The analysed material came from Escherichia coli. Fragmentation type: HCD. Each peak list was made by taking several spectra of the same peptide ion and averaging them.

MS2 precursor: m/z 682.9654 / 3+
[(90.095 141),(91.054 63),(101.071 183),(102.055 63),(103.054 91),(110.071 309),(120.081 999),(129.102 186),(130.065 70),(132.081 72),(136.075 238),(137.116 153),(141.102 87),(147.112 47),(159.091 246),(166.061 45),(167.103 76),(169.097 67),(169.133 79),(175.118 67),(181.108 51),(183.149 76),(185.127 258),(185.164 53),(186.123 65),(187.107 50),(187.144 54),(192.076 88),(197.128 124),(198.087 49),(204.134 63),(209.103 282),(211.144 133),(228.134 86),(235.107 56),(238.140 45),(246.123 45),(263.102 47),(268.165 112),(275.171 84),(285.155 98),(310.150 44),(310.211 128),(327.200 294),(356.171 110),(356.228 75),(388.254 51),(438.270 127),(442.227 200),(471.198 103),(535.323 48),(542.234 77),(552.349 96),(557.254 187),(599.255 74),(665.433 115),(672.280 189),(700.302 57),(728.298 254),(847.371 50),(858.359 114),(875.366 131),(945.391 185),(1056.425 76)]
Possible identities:
1. AHFDAGEFVQSWDDDAAR(+10)	99%
Share of listed intensity explained: 59%
Stretches of unproven order: A1-H2, V9-Q10
Explained peaks: 101.071 -> Q immonium, 102.055 -> E immonium, 110.071 -> H immonium, 120.081 -> F immonium, 159.091 -> W immonium, 181.108 -> a2, 185.127 -> y1, 209.103 -> b2, 228.134 -> VQ internal, 235.107 -> FD-CO internal, 263.102 -> FD internal, 327.200 -> y3, 356.171 -> b3, 442.227 -> y4, 471.198 -> b4, 542.234 -> b5, 557.254 -> y5, 599.255 -> b6, 672.280 -> y6, 700.302 -> a7, 728.298 -> b7, 847.371 -> a8, 858.359 -> y7, 875.366 -> b8, 945.391 -> y8, 1056.425 -> y9-NH3